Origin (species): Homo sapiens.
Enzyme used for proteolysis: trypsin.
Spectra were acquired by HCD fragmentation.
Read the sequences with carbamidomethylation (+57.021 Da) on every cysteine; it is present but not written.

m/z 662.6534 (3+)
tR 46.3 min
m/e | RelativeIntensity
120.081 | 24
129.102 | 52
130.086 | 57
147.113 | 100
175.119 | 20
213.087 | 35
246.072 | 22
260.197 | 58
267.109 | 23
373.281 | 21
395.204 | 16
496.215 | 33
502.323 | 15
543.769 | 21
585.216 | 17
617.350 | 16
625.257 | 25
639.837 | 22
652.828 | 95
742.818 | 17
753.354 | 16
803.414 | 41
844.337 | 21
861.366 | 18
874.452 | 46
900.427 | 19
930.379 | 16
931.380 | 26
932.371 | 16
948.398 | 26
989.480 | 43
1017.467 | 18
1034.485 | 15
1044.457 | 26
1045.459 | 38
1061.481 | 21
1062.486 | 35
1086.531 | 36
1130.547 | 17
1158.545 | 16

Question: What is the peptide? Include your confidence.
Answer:
  [Carbamyl]-DSLHEKFPDAGEDELLK [0.99]

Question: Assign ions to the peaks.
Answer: 120.081 -> immonium F | 129.102 -> y1-H2O | 130.086 -> y1-NH3 | 147.113 -> y1 | 213.087 -> int PD | 246.072 -> b2 | 260.197 -> y2 | 267.109 -> int HE | 373.281 -> y3 | 395.204 -> int HEK | 496.215 -> b4 | 502.323 -> y4 | 543.769 -> y10^2+ | 585.216 -> int PDAGED | 617.350 -> y5 | 625.257 -> b5 | 742.818 -> b13^2+ | 753.354 -> b6 | 803.414 -> y7 | 874.452 -> y8 | 900.427 -> b7 | 989.480 -> y9 | 1086.531 -> y10